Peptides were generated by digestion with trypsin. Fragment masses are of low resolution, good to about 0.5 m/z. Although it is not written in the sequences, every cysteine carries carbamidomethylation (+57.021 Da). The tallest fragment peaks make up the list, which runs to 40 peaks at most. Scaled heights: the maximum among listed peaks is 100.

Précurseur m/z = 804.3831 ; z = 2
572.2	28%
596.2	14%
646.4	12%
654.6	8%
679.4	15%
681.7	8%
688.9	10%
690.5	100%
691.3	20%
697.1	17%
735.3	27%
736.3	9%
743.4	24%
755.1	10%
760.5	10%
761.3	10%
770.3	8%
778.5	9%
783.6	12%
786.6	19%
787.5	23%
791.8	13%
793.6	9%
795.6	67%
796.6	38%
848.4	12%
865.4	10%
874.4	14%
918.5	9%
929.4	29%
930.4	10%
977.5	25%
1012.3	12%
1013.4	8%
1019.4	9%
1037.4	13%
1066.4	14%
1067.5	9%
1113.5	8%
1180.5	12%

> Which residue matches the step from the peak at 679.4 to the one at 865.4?
Spacing 186.0 -> tryptophan (W), residue mass 186.1.

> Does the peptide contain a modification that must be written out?
No modifications to list.

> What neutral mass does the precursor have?
Neutral mass = 2 × (m/z − 1.00728) = 1606.752 Da.

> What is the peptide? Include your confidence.
VEAQNHWFTYNAK (secure, 99%)

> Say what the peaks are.
596.2: y5
679.4: b6
690.5: y11++
743.4: y6
795.6: prec-H2O++
865.4: b7
929.4: y7
930.4: y7 iso1
1012.3: b8
1013.4: b8 iso1
1066.4: y8
1067.5: y8 iso1
1113.5: b9
1180.5: y9